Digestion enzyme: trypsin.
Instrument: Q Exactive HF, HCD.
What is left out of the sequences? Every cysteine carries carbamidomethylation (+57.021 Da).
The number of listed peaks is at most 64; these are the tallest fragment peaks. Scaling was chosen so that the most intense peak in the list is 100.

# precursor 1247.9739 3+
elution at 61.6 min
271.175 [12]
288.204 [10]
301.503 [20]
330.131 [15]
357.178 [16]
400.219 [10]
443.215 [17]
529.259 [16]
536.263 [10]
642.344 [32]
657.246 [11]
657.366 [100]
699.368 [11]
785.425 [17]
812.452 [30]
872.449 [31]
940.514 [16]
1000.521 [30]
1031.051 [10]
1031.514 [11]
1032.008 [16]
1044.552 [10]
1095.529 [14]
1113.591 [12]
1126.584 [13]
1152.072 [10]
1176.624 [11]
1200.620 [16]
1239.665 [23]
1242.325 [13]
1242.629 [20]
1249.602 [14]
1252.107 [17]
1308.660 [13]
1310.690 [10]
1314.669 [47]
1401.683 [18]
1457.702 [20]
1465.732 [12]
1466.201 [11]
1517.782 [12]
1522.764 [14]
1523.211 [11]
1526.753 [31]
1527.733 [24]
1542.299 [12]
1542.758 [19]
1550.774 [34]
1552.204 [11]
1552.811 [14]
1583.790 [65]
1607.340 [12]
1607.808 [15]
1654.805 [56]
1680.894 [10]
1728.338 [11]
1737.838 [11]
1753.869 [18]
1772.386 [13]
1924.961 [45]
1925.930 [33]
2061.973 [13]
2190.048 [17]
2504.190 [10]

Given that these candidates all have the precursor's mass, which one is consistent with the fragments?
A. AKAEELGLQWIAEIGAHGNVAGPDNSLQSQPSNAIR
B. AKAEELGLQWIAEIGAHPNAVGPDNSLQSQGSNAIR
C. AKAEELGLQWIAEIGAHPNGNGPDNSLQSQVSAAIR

Option A.

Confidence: firm, 99%
Peak identities: 271.175 (b3), 288.204 (y2), 330.131 (int. AEE), 400.219 (b4), 443.215 (int. AEEL), 529.259 (b5), 642.344 (b6), 657.366 (y6), 699.368 (b7), 785.425 (y7), 812.452 (b8), 872.449 (y8), 940.514 (b9), 1000.521 (y9), 1031.514 (y20^2), 1032.008 (y20^2+i), 1044.552 (b20^2), 1095.529 (y22^2), 1113.591 (y10), 1126.584 (b10), 1152.072 (y23^2), 1200.620 (y11), 1239.665 (b11), 1252.107 (y25^2), 1308.660 (y26^2), 1310.690 (b12), 1314.669 (y12), 1401.683 (y27^2), 1465.732 (y28^2), 1526.753 (y14), 1542.299 (y30-NH3^2), 1550.774 (y30^2), 1552.811 (b14), 1583.790 (y15), 1607.340 (y31^2), 1654.805 (y16), 1680.894 (b16), 1753.869 (y17), 1924.961 (y19), 2061.973 (y20), 2190.048 (y22)